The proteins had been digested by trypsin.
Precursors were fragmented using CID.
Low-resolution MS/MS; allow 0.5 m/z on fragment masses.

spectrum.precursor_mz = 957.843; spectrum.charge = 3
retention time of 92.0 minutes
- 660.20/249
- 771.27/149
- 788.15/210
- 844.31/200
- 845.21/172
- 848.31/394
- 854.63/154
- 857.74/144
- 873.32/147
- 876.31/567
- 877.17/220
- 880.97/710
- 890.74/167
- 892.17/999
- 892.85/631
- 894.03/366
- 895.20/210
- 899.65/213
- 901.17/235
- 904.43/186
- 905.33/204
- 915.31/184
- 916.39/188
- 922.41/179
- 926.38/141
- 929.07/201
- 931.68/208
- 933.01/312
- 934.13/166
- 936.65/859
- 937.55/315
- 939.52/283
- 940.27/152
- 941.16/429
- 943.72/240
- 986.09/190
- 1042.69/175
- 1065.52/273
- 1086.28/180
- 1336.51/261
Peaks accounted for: 660.20 y5, 788.15 y6 +Q, 901.17 y7 +L, 939.52 b10, 848.31 b17++, 904.43 b18++ +L, 986.09 b19++ +Y, 1042.69 b20++ +L, 771.27 y6-NH3
Plausible peptides: {"LGSLSPGVLDGLSQLQELYLQNND(+57.02)LK": "long shot"}